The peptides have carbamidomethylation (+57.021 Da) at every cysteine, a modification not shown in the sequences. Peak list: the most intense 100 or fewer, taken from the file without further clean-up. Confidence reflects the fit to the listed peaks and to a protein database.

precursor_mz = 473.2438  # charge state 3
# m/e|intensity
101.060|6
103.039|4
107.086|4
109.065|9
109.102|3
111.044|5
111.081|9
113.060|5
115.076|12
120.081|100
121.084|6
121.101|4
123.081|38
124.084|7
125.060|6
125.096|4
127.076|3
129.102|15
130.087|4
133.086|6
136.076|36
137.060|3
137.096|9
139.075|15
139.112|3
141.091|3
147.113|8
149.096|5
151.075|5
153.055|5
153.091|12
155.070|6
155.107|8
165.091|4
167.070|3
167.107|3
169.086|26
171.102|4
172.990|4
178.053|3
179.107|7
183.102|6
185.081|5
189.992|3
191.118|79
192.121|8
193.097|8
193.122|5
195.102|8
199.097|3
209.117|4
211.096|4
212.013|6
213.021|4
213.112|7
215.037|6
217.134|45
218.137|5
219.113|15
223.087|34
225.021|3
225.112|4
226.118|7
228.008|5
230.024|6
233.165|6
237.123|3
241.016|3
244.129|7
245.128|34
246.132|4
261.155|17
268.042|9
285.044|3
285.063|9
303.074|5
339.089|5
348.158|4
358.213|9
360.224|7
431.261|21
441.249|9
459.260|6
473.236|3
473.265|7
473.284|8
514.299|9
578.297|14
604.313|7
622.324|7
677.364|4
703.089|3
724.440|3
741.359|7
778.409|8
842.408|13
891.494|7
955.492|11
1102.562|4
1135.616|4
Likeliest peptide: AFPFLTYM(ox)AVNK, secure
Elemental formula: C68H100N14O17S
Calculated monoisotopic mass: 1416.7112 Da
Mass error: -1.1 ppm
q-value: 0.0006
Measured neutral mass: 1416.710 Da
Order not fixed by the main ion series: A1-F2
Labelled peaks:
y(1) 147.11
y(2) 261.16
y(3) 360.22
y(4) 431.26
y(5) 578.30
y(6) 741.36
y(7) 842.41
y(8) 955.49
y(9) 1102.56
b(2) 219.11
b(6) 677.36
y(1)-H2O 129.10
y(1)-NH3 130.09
y(2)-NH3 244.13
y(5)-CH4SO 514.30
y(7)-CH4SO 778.41
y(8)-CH4SO 891.49
y(10)-CH4SO 1135.62
a(2) 191.12
int. PFL 358.21
int. PFLT 459.26
int. PFLTY 622.32
imm F 120.08
imm Y 136.08
imm F M+1 121.08
a(2) M+1 192.12

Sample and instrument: The sample analysed here came from Nicotiana benthamiana. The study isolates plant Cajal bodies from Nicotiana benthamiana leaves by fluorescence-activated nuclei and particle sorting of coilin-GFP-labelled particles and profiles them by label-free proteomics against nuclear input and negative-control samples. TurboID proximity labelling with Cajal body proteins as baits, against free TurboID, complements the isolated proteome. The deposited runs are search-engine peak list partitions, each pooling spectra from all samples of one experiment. Recorded for this sample: material: leaf; extract: streptavidin-enriched biotinylated proteins; treatment: biotin labelling; method: Q Exactive HF, top7; pooled peak list. Cleavage enzyme: trypsin. The software merged each recognised isotope cluster into one peak at charge 1.